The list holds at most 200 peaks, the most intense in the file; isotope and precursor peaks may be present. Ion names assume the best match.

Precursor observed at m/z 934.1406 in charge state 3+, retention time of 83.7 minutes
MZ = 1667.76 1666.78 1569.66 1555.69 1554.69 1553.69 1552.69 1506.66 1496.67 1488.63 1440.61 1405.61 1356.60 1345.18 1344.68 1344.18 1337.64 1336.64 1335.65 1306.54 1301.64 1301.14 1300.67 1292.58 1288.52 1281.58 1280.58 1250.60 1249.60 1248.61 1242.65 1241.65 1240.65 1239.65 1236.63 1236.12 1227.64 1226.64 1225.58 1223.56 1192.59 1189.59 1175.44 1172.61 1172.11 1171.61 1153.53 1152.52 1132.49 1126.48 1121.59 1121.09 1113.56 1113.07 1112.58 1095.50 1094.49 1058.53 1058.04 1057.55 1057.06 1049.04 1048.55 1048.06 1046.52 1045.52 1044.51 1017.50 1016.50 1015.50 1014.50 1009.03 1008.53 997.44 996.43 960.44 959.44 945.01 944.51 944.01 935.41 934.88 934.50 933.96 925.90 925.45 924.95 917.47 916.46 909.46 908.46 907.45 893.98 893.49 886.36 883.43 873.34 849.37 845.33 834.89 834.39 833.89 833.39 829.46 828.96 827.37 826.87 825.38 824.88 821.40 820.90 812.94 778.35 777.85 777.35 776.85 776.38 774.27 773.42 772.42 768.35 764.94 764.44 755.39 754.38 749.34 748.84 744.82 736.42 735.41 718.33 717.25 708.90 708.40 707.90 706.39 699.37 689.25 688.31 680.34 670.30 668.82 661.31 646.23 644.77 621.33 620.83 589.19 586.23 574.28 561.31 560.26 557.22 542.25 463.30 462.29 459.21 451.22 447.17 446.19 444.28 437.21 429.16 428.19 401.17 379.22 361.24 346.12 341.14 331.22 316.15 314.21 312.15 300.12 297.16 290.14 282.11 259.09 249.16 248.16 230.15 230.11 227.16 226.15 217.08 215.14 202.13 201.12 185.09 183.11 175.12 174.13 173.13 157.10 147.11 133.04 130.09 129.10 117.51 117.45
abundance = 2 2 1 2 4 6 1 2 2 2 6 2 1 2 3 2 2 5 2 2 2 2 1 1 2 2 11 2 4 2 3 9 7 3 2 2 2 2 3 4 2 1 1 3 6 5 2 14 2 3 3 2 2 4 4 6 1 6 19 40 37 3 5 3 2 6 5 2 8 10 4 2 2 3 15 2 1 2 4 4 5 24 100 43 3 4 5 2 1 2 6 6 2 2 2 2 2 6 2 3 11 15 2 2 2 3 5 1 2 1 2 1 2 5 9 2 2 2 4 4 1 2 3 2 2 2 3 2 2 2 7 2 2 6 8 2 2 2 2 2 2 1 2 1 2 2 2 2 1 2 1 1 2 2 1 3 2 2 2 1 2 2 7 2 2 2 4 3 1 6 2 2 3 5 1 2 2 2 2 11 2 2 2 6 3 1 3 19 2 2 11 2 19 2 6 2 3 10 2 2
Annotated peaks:
175.12	y1+
331.22	y2+
379.22	y6++
561.31	y10++
707.90	y13++
764.44	y14++
828.96	y15++
893.49	y16++
944.01	y17++
1008.53	y18++
1057.06	y19++
1121.09	y20++
1171.61	y21++
1236.12	y22++
201.12	b2+
459.21	b4+
560.26	b5+
688.31	b6+
1048.06	y19-H2O++
1048.55	y19-NH3++
1112.58	y20-NH3++
1335.65	y24-NH3++
183.11	b2-H2O+
312.15	b3-H2O+
542.25	b5-H2O+
670.30	b6-H2O+
768.35	b7-NH3+
1126.48	b10-H2O+
173.13	a2+
346.12	int SEE
447.17	int SEET
586.23	int PETEE
174.13	a2+ isotope
202.13	b2+ isotope
708.40	y13++ isotope
708.90	y13++ 2nd isotope
764.94	y14++ isotope
829.46	y15++ isotope
944.51	y17++ isotope
945.01	y17++ 2nd isotope
1009.03	y18++ isotope
1057.55	y19++ isotope
1113.07	y20-NH3++ isotope
1121.59	y20++ isotope
1172.11	y21++ isotope
1172.61	y21++ 2nd isotope
1236.63	y22++ isotope
Potential peptides:
#1 ISEETQPETEELPPVAHGVPITDRR [very high]
Modifications: none
Calculated monoisotopic mass: 2799.4039 Da
Precursor mass error: -1.4 ppm
Explained intensity: 27%
Protein match: Protein IMPACT (Impact, O55091)
Location: 158-182
Taxon: Mus musculus
Residues whose order the peaks leave open: I1-S2, P13-V15, A16-V19, P20-D23
Another precursor seems to contribute: TVIGC(cam)SGFHGDC(cam)LTLTK (2+), giving y1+ 147.11, y2+ 248.16, b3+ 314.21, y3+ 361.24, y4+ 462.29, y6+ 735.41, y8+ 907.45, b9+ 959.44, y9+ 1044.51, y11+ 1248.61, y14+ 1552.69

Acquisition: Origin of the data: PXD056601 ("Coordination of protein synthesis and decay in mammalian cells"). The sample comes from Mus musculus. Digested with trypsin. Instrument = Orbitrap Exploris 480; fragmentation = HCD.